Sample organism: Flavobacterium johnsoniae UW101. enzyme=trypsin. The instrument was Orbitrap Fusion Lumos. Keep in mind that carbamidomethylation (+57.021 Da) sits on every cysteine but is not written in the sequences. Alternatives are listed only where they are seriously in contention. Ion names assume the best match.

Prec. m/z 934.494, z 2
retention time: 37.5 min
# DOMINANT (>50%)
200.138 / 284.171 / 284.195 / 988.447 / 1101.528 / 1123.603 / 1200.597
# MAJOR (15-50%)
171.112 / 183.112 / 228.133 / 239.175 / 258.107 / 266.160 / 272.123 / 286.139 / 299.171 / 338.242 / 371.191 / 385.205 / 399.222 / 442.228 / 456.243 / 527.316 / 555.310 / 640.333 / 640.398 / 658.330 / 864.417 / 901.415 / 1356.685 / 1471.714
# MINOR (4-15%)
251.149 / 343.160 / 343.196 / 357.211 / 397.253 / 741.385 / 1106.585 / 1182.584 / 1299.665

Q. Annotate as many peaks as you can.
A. b2+ at 171.11, internal IH at 251.15, y2-H2O+ at 266.16, internal DGV at 272.12, y2+ at 284.17, b3+ at 284.20, internal LDG at 286.14, internal VLSG at 357.21, internal DGVV at 371.19, internal LDGV at 385.21, y3+ at 397.25, internal GLLD at 399.22, y5+ at 658.33, y8+ at 901.42, y9+ at 988.45, y10+ at 1101.53, y11-H2O+ at 1182.58, y11+ at 1200.60, y12+ at 1299.67, y13+ at 1356.69, y14+ at 1471.71

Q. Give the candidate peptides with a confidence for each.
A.
#1 IGLLDGVVLSGGECTIHK, 99%

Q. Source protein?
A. Anaerobic ribonucleoside-triphosphate reductase activating protein (Fjoh_4060, A5FCK6), residues 31 to 48.